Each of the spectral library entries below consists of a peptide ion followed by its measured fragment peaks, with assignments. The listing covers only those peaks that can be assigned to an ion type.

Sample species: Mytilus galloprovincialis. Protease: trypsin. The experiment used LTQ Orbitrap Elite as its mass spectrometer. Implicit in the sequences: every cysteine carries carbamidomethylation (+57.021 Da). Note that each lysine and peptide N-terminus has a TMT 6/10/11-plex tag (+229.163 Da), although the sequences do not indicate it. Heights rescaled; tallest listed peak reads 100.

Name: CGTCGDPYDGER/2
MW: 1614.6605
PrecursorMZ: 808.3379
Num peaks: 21
136.08 4 imm. Y
158.09 4 y1-17
175.12 18 y1
230.17 17 cleaved tag
233.13 5 int(PY-28)
261.12 2 int(PY)
333.09 3 int(CGD)
344.16 4 y3-17
361.18 47 y3
362.20 4 a1
376.15 4 int(DPY)
390.20 6 b1
447.22 2 b2
459.18 6 y4-17
548.27 5 b3
708.29 4 b4
719.30 6 y6-17
736.33 100 y6
765.31 6 b5
880.35 57 b6
1255.49 9 b9
Match probability: 99%